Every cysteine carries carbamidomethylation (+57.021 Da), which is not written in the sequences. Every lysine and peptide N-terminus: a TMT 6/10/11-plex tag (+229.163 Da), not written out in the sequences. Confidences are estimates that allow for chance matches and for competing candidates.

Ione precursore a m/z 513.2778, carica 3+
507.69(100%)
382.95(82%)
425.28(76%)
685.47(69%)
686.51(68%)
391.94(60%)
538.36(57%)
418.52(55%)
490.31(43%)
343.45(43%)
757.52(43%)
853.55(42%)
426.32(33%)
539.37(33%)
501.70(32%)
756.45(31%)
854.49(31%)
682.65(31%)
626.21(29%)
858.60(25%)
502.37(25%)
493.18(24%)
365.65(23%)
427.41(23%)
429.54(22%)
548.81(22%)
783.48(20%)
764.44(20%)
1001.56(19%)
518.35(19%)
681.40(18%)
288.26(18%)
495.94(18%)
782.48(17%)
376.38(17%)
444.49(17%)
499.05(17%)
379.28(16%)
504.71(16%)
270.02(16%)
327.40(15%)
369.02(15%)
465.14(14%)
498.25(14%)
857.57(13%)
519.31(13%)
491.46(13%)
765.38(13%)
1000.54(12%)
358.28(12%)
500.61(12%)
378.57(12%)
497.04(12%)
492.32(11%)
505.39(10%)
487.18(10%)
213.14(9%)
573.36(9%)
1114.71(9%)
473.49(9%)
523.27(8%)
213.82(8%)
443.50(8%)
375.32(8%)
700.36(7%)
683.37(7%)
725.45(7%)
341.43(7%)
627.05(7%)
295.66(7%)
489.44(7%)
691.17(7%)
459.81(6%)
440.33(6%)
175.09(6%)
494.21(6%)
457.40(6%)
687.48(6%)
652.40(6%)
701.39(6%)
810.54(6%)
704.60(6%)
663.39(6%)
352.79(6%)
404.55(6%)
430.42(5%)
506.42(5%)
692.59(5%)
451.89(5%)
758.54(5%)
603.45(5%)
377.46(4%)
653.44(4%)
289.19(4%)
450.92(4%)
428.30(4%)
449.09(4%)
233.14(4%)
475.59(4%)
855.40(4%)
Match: QCYTAFLHLR (prob. 0.99)
Mods: only the fixed ones; Monoisotopic mass: 1536.8074 Da; Mass error: +2.7 ppm; Explained intensity: 39%; Cleavages seen: 9 of 9; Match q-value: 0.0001; Protein's organism: Homo sapiens; Precursor neutral mass: 1536.812 Da
Marked peaks: 175.09 [y1], 288.26 [y2], 425.28 [y3], 213.14 [y3^2], 538.36 [y4], 685.47 [y5], 343.45 [y5^2], 756.45 [y6], 857.57 [y7], 429.54 [y7^2], 358.28 [b1], 518.35 [b2], 681.40 [b3], 782.48 [b4], 853.55 [b5], 1000.54 [b6], 682.65 [b9^2], 663.39 [b3-18], 764.44 [b4-18], 418.52 [b5-18^2], 490.31 [a2], 507.69 [precursor-18^3]

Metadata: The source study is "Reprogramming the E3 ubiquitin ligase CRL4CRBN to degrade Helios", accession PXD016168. Sample organism: Homo sapiens. Sample conditions: run type: fraction series; strain: Jurkat; material: cells; health: T-cell acute lymphoblastic leukemia cell line; time: 4 hours; tmt channels: vehicle (DMSO) x3, ALV1 1 µM, ALV2 1 µM; fraction: 17. Digestion was done with trypsin. Data were collected with CID fragmentation on Orbitrap Fusion Lumos. Fragments were measured at unit resolution, so match them within 0.5 m/z.